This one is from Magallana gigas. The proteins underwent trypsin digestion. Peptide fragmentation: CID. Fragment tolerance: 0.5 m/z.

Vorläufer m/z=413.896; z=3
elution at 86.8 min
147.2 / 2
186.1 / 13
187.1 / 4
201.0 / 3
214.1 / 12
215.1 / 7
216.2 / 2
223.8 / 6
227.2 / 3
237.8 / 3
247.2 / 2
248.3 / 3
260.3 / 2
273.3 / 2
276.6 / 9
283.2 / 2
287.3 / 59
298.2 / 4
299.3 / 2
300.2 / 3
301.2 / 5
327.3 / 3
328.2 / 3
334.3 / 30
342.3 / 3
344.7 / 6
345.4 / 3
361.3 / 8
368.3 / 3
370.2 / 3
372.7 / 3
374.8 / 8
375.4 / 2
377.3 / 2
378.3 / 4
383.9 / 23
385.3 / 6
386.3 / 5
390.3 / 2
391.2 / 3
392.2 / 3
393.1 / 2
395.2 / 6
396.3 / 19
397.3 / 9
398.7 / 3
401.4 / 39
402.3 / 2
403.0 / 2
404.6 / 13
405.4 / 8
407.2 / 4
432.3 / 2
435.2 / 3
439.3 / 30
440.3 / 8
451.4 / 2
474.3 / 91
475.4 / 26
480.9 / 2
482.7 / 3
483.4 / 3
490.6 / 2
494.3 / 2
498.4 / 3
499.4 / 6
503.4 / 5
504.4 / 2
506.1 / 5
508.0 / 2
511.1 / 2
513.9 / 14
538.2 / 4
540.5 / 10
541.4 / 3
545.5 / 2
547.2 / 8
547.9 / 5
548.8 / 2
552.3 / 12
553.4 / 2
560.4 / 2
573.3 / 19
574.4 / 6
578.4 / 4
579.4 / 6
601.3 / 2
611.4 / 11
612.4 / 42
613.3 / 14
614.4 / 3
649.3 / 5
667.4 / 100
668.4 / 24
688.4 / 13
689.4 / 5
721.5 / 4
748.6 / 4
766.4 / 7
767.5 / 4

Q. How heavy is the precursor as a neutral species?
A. 1238.666 Da; that is (m/z − 1.00728) times 3.

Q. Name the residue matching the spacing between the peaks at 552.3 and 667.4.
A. The gap comes to 115.1. The residue that fits is aspartate (D), residue mass 115.0.

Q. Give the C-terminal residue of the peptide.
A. K (lysine).

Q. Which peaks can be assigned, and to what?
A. y3 +YEK at 439.3; y4 +L at 552.3; y5 +D at 667.4; y5(2+) at 334.3; y6 +V at 766.4; y6(2+) at 383.9; y8(2+) +FI at 513.9; b2 +RG at 214.1; b3 +F at 361.3; b4 +I at 474.3; b5 +V at 573.3; b5(2+) at 287.3; b6 +D at 688.4; b7(2+) +L at 401.4; y6-H2O(2+) at 374.8; a2 at 186.1; b4 iso1 at 475.4; y4 iso1 at 553.4; b5 iso1 at 574.4; y5 iso1 at 668.4; b6 iso1 at 689.4; y6 iso1 at 767.5

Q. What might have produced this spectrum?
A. RGFIVDLYEK
Assignment confidence: 99%

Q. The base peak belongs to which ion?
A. The ion y5 gives the peak at m/z 667.4; it corresponds to the last 5 residues (DLYEK), charge 1+.